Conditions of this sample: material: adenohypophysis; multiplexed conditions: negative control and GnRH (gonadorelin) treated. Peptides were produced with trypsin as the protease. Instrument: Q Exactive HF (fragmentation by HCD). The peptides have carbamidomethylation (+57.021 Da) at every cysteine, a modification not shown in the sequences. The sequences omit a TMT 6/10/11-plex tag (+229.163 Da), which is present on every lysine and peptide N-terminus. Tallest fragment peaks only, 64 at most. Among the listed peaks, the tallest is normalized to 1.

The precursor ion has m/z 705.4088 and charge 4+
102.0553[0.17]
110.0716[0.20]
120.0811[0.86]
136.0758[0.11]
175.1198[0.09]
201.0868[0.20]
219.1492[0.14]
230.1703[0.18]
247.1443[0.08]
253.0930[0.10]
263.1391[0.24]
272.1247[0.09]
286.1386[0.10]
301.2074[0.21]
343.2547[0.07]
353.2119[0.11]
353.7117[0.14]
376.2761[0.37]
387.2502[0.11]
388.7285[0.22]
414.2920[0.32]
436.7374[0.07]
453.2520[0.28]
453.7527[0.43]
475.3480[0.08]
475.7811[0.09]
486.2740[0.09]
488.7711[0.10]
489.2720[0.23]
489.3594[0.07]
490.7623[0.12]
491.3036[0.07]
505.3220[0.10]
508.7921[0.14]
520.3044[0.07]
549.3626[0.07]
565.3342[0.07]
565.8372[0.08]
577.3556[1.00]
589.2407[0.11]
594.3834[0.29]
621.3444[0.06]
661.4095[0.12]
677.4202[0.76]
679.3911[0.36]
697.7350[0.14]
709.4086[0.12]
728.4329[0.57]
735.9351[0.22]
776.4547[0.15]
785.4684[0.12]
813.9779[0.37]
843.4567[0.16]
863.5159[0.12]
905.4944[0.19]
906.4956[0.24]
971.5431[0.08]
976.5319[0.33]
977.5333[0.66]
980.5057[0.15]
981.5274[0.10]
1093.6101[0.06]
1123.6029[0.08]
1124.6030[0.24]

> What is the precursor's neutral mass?
Neutral mass: 2817.606 Da; formula: (m/z − 1.00728) × 4.

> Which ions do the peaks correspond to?
| m/z | ion |
|---|---|
| 102.0553 | E immonium |
| 110.0716 | H immonium |
| 175.1198 | y1 |
| 230.1703 | cleaved tag |
| 301.2074 | b1 |
| 387.2502 | b3²⁺ |
| 490.7623 | y8²⁺ |
| 508.7921 | b5²⁺ |
| 565.3342 | b6²⁺ |
| 565.8372 | b6²⁺+i |
| 679.3911 | b8²⁺ |
| 697.7350 | b15³⁺ |
| 728.4329 | y6 |
| 735.9351 | b9²⁺ |
| 776.4547 | b10-H2O²⁺ |
| 785.4684 | b10²⁺ |
| 813.9779 | b11²⁺ |
| 843.4567 | y7 |
| 863.5159 | b12²⁺ |
| 980.5057 | y8 |
| 1093.6101 | y9 |

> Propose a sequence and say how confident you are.
AKDQDILDLVGVLHDPETLLR [0.99]

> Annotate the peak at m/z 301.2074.
Ion b1 is the peak at m/z 301.2074: the first residue (A), charge 1+.

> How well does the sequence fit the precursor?
From the calculated m/z, 705.4074, an error of +2.0 ppm follows.